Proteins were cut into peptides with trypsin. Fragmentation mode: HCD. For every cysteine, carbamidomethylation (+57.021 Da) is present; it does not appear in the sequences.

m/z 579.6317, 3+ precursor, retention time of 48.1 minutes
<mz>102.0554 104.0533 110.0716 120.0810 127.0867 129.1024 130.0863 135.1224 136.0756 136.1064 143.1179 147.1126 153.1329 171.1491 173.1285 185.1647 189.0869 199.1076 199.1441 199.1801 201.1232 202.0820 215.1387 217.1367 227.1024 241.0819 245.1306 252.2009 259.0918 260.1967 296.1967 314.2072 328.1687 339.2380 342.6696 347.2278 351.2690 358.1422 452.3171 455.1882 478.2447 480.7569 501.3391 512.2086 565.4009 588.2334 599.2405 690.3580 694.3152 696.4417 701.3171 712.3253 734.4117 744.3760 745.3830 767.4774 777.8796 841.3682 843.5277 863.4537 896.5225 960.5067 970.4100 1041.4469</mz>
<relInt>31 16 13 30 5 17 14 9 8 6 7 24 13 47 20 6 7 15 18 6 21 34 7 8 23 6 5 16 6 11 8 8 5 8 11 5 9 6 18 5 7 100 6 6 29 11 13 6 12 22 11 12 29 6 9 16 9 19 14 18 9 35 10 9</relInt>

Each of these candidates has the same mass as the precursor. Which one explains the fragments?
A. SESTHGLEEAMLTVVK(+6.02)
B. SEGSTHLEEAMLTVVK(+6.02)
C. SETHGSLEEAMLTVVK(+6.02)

C fits best.

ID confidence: confident, 99%
Peaks accounted for: 153.1329 (y1); 252.2009 (y2); 351.2690 (y3); 452.3171 (y4); 565.4009 (y5); 696.4417 (y6); 767.4774 (y7); 896.5225 (y8); 455.1882 (b4); 512.2086 (b5); 599.2405 (b6); 712.3253 (b7); 841.3682 (b8); 970.4100 (b9); 1041.4469 (b10); 135.1224 (y1-H2O); 136.1064 (y1-NH3); 694.3152 (b7-H2O); 189.0869 (a2); 296.1967 (LTV-H2O internal); 314.2072 (LTV internal); 102.0554 (Imm-E); 104.0533 (Imm-M); 110.0716 (Imm-H)